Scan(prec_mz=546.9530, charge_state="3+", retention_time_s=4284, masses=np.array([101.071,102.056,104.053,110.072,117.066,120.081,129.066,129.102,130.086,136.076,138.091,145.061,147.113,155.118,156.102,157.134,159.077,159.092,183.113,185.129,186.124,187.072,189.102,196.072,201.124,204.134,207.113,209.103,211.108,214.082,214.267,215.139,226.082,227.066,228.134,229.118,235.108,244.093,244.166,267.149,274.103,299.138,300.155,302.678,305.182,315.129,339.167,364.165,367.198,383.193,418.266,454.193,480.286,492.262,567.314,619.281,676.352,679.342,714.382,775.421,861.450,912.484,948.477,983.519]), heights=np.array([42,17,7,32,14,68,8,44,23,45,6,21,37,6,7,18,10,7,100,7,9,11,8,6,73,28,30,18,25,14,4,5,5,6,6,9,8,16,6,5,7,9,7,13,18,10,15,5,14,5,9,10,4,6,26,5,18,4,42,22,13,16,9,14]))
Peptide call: EVQDAIAHVEELTGK (99%)
Modified residues: none
Elemental formula: C70H115N19O26
Explained intensity: 44%
Bond coverage: 9 of 14
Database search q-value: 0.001
Neutral mass: 1637.837 Da
Peak labels: 147.113 [y1]; 204.134 [y2]; 305.182 [y3]; 418.266 [y4]; 676.352 [y6]; 775.421 [y7]; 912.484 [y8]; 983.519 [y9]; 492.262 [y9^2+]; 229.118 [b2]; 129.102 [y1-H2O]; 130.086 [y1-NH3]; 186.124 [y2-H2O]; 211.108 [b2-H2O]; 339.167 [b3-H2O]; 454.193 [b4-H2O]; 102.056 [a1]; 201.124 [a2]; 300.155 [int(DAI)]; 315.129 [int(QDA)]; 101.071 [imm Q]; 110.072 [imm H]

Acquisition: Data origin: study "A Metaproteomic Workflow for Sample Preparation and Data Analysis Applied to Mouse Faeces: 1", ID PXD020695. Recorded for this sample: organism: mouse gut metagenome; material: faeces. The proteins were cleaved with trypsin. Tandem mass spectra were obtained on Q Exactive HF by means of HCD fragmentation.